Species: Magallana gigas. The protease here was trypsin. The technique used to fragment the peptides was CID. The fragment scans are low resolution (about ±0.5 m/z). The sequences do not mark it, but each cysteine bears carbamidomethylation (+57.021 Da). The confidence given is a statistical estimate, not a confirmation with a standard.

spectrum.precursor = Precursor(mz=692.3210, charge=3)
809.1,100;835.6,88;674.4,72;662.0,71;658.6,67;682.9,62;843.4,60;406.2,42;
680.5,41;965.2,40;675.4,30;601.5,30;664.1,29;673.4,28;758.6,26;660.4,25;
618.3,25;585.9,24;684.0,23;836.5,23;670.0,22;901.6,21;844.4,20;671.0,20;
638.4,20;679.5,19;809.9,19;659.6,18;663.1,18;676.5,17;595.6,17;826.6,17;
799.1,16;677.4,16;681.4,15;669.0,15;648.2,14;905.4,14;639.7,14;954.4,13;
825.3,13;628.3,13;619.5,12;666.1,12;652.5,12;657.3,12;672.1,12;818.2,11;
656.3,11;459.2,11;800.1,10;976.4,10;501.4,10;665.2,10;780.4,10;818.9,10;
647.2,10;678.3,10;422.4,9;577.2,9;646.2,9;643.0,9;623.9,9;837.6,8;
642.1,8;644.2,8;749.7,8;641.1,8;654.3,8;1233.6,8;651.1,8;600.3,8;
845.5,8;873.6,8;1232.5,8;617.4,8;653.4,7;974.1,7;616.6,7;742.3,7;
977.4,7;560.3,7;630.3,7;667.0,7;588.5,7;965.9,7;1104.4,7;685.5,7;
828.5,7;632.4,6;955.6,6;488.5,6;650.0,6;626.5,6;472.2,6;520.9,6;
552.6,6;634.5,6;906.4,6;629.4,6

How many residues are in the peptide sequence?
20 residues.

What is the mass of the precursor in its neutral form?
M = (m/z − 1.00728) × 3 = 2073.941 Da.

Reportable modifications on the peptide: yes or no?
Nope.

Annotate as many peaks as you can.
406.2: y(4)
618.3: y(6)
843.4: y(8)
422.4: y(8) 2+
585.9: y(11) 2+
758.6: y(14) 2+
809.1: y(15) 2+
901.6: y(17) 2+
459.2: b(5)
560.3: b(6)
905.4: b(9)
976.4: b(10)
1104.4: b(11)
1232.5: b(12)
835.6: b(16) 2+
965.2: b(19) 2+
600.3: y(6)-H2O
954.4: y(9)-NH3
619.5: y(6) iso1
844.4: y(8) iso1
906.4: b(9) iso1
955.6: y(9)-NH3 iso1
977.4: b(10) iso1

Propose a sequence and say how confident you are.
SGEGKTESEAQQPKPDSGDK (99%)

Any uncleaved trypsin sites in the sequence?
1 in total, after K5.

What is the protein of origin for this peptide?
Hypoxia up-regulated protein 1 (CGI_10027129, K1QBF7), residues 614 to 633 (shared; other genes: 1).

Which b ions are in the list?
b5, b6, b9, b10, b11, b12, b16 and b19.